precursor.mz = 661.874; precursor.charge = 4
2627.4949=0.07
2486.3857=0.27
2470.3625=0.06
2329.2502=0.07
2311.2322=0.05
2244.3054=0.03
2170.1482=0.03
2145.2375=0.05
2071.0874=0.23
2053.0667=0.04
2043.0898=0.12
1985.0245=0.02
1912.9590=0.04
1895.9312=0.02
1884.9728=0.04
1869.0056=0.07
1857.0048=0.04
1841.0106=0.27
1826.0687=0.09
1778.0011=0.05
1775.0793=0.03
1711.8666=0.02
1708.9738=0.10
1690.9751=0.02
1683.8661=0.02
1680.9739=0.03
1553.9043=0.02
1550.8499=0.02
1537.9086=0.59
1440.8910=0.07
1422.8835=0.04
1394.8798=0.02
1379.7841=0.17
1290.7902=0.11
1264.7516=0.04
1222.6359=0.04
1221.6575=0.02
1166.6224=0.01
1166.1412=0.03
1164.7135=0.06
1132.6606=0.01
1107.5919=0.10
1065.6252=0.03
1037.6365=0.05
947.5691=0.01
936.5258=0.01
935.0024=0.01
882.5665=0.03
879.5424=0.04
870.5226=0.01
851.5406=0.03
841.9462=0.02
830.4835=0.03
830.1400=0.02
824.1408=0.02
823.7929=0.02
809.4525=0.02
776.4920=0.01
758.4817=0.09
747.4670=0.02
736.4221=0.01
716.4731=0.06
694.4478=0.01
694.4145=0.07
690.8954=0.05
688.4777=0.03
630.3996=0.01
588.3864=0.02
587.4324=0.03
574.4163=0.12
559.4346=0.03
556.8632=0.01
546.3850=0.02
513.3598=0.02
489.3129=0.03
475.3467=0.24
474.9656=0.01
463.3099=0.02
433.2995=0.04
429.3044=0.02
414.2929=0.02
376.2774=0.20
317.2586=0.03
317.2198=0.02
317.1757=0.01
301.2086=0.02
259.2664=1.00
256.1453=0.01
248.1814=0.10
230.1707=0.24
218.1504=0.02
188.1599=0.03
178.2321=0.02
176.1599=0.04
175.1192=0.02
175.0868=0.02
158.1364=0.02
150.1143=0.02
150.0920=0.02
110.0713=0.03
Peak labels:
230.1707: tag ion
376.2774: y1
474.9656: b5^3+
475.3467: y2
559.4346: a1
574.4163: y3
587.4324: b1
688.4777: a2
716.4731: b2
758.4817: y4-18
776.4920: y4
851.5406: a3
879.5424: b3
935.0024: b9^2+
936.5258: y5
1065.6252: b4
1107.5919: y7
1394.8798: a5
1422.8835: b5
1537.9086: b6
1680.9739: a8
1690.9751: b8-18
1708.9738: b8
1841.0106: a9
1869.0056: b9
2043.0898: a10
2053.0667: b10-18
2071.0874: b10
2170.1482: b11
Proposed sequence: (tmt)-K(tmt)EYWK(tmt)DGNC(cam)W(ox)VVK(tmt) 90%
Modified residues: a TMT 6/10/11-plex tag on the N-terminus, a TMT 6/10/11-plex tag on K1, a TMT 6/10/11-plex tag on K5, carbamidomethylation on C9, oxidation on W10 and a TMT 6/10/11-plex tag on K13 | Explained intensity: 44% | Cleavages seen: 11 of 12 | Protein: Spore coat protein G (cotG, P39801) | Neutral mass: 2643.467 Da

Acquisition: Sample species: Bacillus subtilis PY79. Protease: trypsin. Recorded on Orbitrap Fusion.